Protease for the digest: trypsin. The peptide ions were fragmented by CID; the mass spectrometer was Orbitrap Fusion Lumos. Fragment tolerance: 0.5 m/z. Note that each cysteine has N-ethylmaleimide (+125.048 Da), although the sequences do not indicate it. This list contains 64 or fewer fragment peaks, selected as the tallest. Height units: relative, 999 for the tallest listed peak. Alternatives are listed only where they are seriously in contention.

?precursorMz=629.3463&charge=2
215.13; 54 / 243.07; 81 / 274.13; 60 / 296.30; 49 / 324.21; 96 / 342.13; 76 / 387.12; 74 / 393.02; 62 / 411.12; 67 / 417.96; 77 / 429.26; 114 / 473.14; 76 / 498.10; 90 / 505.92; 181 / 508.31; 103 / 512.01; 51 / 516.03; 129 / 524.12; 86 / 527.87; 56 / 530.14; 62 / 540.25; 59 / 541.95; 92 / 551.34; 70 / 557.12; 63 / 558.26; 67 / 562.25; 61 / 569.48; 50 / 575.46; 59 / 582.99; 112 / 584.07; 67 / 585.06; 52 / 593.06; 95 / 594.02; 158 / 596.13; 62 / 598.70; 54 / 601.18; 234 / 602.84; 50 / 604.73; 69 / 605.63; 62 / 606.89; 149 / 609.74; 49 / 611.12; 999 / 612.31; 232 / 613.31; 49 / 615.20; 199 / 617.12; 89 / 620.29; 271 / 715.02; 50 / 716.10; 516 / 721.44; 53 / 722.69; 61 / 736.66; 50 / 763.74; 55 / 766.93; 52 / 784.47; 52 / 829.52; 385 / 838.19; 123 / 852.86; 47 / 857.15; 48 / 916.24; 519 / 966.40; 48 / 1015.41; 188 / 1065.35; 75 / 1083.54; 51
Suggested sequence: ELVSLTCLVR (99%)
PTMs: only the fixed ones | Theoretical neutral mass: 1256.6799 Da | Mass error: -1.4 ppm | Matched intensity: 42% | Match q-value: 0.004 | Measured neutral mass: 1256.678 Da | Peptide ends: one end was not made by the enzyme
Peak labels:
* 215.13 = a2
* 243.07 = b2
* 274.13 = y2
* 324.21 = b3-H2O
* 342.13 = b3
* 387.12 = y3
* 411.12 = b4-H2O
* 429.26 = b4
* 508.31 = y8^2+
* 524.12 = b5-H2O
* 541.95 = b5
* 615.20 = y4
* 620.29 = parent-H2O^2+
* 716.10 = y5
* 829.52 = y6
* 916.24 = y7
* 966.40 = b8-H2O
* 1015.41 = y8
* 1065.35 = b9-H2O
* 1083.54 = b9